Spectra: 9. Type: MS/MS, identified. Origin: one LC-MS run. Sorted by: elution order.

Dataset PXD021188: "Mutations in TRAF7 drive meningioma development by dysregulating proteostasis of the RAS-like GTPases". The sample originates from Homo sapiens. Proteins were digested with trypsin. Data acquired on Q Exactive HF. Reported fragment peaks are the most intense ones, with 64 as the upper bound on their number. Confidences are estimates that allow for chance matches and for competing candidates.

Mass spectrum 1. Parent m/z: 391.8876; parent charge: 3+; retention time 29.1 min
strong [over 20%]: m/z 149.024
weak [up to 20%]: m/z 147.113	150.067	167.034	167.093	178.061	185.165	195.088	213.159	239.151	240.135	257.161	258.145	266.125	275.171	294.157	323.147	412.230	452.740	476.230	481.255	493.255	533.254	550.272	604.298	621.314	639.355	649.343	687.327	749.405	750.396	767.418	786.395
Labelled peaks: 147.113 -> y1+ | 185.165 -> a2+ | 213.159 -> b2+ | 257.161 -> y2-H2O+ | 258.145 -> y2-NH3+ | 275.171 -> y2+ | 294.157 -> VGH internal | 323.147 -> GHQ internal | 412.230 -> y3+ | 452.740 -> y7++ | 481.255 -> y8++ | 493.255 -> HQNL internal | 639.355 -> y5+ | 649.343 -> b6+ | 750.396 -> y6-NH3+ | 767.418 -> y6+
Sequence: LVGHQNLHQK (prob. 99%)
Monoisotopic mass: 1172.6414 Da | Mass error: -0.4 ppm | Matched intensity: 31% | Source protein: Kinesin-like protein KIF15 (KIF15, Q9NS87)

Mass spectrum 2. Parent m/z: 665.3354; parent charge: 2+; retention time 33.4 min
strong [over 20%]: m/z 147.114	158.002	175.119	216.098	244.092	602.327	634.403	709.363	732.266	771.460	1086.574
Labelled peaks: 147.114 -> y1+ | 216.098 -> a2+ | 244.092 -> b2+ | 634.403 -> y5+ | 771.460 -> y6+ | 1086.574 -> y9+
Sequence: NENNSHAFIRK (prob. 90%)
Monoisotopic mass: 1328.6585 Da | Mass error: -1.7 ppm | Matched intensity: 45% | Source protein: Sister chromatid cohesion protein PDS5 homolog B (PDS5B, Q9NTI5)

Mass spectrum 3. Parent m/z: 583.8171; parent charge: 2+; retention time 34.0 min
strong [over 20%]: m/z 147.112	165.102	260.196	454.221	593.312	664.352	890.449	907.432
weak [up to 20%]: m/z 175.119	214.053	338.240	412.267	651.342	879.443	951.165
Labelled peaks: 147.112 -> y1+ | 260.196 -> y2+ | 454.221 -> b8++ | 593.312 -> b5+ | 664.352 -> b6+ | 879.443 -> a8+ | 907.432 -> b8+
Sequence: REGIHANEIK (prob. 90%)
Monoisotopic mass: 1165.6204 Da | Mass error: -0.6 ppm | Matched intensity: 62% | Source protein: Serine/threonine-protein kinase MRCK alpha (CDC42BPA, Q5VT25)

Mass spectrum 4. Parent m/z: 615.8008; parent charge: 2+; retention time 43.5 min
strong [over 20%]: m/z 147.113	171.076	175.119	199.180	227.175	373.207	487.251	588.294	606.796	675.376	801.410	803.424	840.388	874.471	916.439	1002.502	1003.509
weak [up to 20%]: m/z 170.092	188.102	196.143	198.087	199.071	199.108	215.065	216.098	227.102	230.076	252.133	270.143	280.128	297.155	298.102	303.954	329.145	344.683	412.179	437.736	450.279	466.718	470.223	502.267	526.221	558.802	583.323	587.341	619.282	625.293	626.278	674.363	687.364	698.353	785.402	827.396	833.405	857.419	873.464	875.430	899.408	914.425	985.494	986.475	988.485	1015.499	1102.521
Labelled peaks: 147.113 -> y1+ | 188.102 -> a2+ | 198.087 -> b2-H2O+ | 199.071 -> b2-NH3+ | 199.108 -> PE-CO internal | 216.098 -> b2+ | 227.102 -> PE internal | 230.076 -> DN internal | 297.155 -> b3-H2O+ | 329.145 -> VDN internal | 373.207 -> y3+ | 412.179 -> b4-H2O+ | 470.223 -> y4-NH3+ | 487.251 -> y4+ | 526.221 -> b5-H2O+ | 588.294 -> y5+ | 606.796 -> precursor-H2O++ | 625.293 -> b6-H2O+ | 626.278 -> b6-NH3+ | 687.364 -> y6+ | 801.410 -> y7+ | 840.388 -> b8-H2O+ | 899.408 -> y8-NH3+ | 916.439 -> y8+ | 1015.499 -> y9+ | 1102.521 -> y10+
Sequence: QSVDNVTNPEK (prob. 99%)
Monoisotopic mass: 1229.5888 Da | Mass error: -1.4 ppm | Matched intensity: 48% | Source protein: SR-related and CTD-associated factor 8 (SCAF8, Q9UPN6)

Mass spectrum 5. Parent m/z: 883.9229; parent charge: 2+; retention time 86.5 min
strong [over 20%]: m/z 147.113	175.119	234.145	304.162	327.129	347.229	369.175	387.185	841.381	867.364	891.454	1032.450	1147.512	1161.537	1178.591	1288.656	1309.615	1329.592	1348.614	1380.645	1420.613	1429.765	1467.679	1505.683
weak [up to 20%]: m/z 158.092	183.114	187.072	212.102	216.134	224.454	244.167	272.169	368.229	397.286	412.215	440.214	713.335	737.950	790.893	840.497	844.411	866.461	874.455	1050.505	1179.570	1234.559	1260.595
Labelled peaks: 147.113 -> y1+ | 187.072 -> b2+ | 216.134 -> y2-H2O+ | 234.145 -> y2+ | 347.229 -> y3+ | 369.175 -> b4-H2O+ | 387.185 -> b4+ | 440.214 -> b5-H2O+ | 790.893 -> y14++ | 874.455 -> y7-NH3+ | 891.454 -> y7+ | 1147.512 -> b11+ | 1161.537 -> y10-NH3+ | 1178.591 -> y10+ | 1260.595 -> b12+ | 1309.615 -> y11+ | 1380.645 -> y12+ | 1420.613 -> b13+ | 1467.679 -> y13+
Sequence: ADLSAMSAERDLC(cam)LSK (prob. 99%)
Monoisotopic mass: 1765.8339 Da | Mass error: -1.5 ppm | Matched intensity: 51% | Source protein: Serpin B9 (SERPINB9, P50453)

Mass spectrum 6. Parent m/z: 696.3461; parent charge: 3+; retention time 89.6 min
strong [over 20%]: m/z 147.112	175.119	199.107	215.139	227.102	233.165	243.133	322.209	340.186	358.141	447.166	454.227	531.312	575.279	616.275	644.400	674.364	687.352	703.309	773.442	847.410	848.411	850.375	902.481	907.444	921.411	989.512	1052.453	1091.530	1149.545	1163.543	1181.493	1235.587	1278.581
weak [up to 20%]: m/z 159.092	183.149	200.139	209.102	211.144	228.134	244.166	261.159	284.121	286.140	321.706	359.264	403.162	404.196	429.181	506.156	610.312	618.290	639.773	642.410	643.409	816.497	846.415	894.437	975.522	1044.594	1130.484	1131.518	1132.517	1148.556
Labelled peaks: 147.112 -> y1+ | 454.227 -> y7++ | 610.312 -> y4+ | 618.290 -> y11++ | 894.437 -> y17++ | 907.444 -> y7+ | 1091.530 -> y9+ | 1131.518 -> y10-NH3+ | 1132.517 -> y10-NH3+ 13C | 1148.556 -> y10+ | 1235.587 -> y11+
Sequence: ADLPEGVAVSGPSPAEFC(cam)RK (prob. 90%)
Monoisotopic mass: 2086.0153 Da | Mass error: +0.5 ppm | Matched intensity: 14% | Source protein: Mitochondrial Rho GTPase 2 (RHOT2, Q8IXI1)

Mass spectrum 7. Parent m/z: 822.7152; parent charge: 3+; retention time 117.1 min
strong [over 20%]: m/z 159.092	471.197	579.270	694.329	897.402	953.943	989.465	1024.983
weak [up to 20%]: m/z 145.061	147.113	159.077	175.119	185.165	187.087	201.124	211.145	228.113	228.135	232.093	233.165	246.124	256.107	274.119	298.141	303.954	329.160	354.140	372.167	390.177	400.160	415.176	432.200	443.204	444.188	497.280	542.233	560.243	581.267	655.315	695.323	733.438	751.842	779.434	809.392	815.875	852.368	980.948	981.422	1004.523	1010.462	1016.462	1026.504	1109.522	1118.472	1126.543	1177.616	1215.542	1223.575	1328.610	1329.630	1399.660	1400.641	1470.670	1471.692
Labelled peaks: 145.061 -> b2+ | 159.077 -> AS internal | 159.092 -> W immonium | 175.119 -> y1+ | 232.093 -> b3+ | 246.124 -> SW-CO internal | 256.107 -> SW-H2O internal | 274.119 -> SW internal | 329.160 -> WAA internal | 400.160 -> b4-H2O+ | 415.176 -> y3-NH3+ | 432.200 -> y3+ | 471.197 -> b5-H2O+ | 542.233 -> b6-H2O+ | 560.243 -> b6+ | 579.270 -> y4+ | 655.315 -> b7-H2O+ | 694.329 -> y11++ | 751.842 -> y12++ | 815.875 -> y13++ | 852.368 -> y7+ | 897.402 -> y14++ | 953.943 -> y15++ | 980.948 -> y16-NH3++ | 981.422 -> y8+ | 989.465 -> y16++ | 1016.462 -> y17-NH3++ | 1024.983 -> y17++ | 1109.522 -> y18-NH3++ | 1118.472 -> y9+
Sequence: SGSWAAIYQDIRHEASDFPC(cam)R (prob. 99%)
Monoisotopic mass: 2465.1182 Da | Mass error: +2.2 ppm | Matched intensity: 70% | Source protein: Tyrosine-protein phosphatase non-receptor type 1 (PTPN1, P18031)

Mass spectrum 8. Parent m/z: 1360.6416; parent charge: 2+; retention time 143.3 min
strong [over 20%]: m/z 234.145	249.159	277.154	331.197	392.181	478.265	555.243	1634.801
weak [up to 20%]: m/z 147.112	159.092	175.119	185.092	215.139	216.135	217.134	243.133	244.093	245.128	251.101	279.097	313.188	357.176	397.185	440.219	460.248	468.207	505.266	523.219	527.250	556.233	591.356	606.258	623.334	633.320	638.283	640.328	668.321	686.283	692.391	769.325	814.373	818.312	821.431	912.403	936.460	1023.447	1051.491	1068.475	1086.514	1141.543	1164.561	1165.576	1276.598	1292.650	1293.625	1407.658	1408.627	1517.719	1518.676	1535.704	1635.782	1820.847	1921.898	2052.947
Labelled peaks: 147.112 -> y1+ | 159.092 -> W immonium | 185.092 -> PS internal | 215.139 -> TL internal | 216.135 -> y2-H2O+ | 217.134 -> FP-CO internal | 234.145 -> y2+ | 244.093 -> QD internal | 245.128 -> FP internal | 249.159 -> a2+ | 251.101 -> DY-CO internal | 277.154 -> b2+ | 279.097 -> DY internal | 313.188 -> y3-H2O+ | 331.197 -> y3+ | 357.176 -> DQL internal | 392.181 -> b3+ | 460.248 -> y4-H2O+ | 478.265 -> y4+ | 505.266 -> IDYL internal | 523.219 -> DYLM internal | 527.250 -> a4+ | 555.243 -> b4+ | 591.356 -> y5+ | 640.328 -> a5+ | 668.321 -> b5+ | 692.391 -> y6+ | 821.431 -> y7+ | 936.460 -> y8+ | 1051.491 -> y9+ | 1068.475 -> b8-H2O+ | 1086.514 -> b8+ | 1164.561 -> y10+ | 1292.650 -> y11+ | 1407.658 -> y12+ | 1517.719 -> y13-H2O+ | 1518.676 -> y13-NH3+ | 1535.704 -> y13+ | 1634.801 -> y14+ | 1820.847 -> y15+ | 1921.898 -> y16+ | 2052.947 -> y17+
Sequence: YIDYLMTWVQDQLDDETLFPSK (prob. 99%)
Monoisotopic mass: 2719.2727 Da | Mass error: -1.5 ppm | Matched intensity: 86%

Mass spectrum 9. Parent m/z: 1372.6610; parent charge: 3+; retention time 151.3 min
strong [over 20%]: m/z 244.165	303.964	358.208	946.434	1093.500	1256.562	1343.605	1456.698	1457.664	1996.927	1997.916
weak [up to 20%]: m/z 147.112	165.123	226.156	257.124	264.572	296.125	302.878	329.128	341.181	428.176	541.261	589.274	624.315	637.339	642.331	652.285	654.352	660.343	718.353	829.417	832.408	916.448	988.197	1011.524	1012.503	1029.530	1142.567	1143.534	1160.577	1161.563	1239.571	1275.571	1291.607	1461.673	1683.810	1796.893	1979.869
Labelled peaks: 147.112 -> y1+ | 226.156 -> y2-H2O+ | 244.165 -> y2+ | 257.124 -> QQ internal | 341.181 -> y3-NH3+ | 358.208 -> y3+ | 428.176 -> SDQP internal | 541.261 -> PSENL internal | 642.331 -> b6-H2O+ | 660.343 -> b6+ | 718.353 -> y6+ | 832.408 -> y7+ | 916.448 -> b8+ | 946.434 -> y8+ | 1011.524 -> b9-H2O+ | 1012.503 -> b9-NH3+ | 1029.530 -> b9+ | 1093.500 -> y9+ | 1142.567 -> b10-H2O+ | 1143.534 -> b10-NH3+ | 1160.577 -> b10+ | 1239.571 -> y10-NH3+ | 1256.562 -> y10+ | 1291.607 -> b11+ | 1343.605 -> y11+ | 1456.698 -> y12+ | 1683.810 -> y14+ | 1996.927 -> y17+ | 1997.916 -> y17+ 13C
Sequence: TVMNTIQQLMMILNSASDQPSENLISYFNNC(cam)TVNPK (prob. 90%)
Monoisotopic mass: 4114.9472 Da | Mass error: +3.4 ppm | Matched intensity: 77% | Source protein: Retinoblastoma-associated protein (RB1, P06400)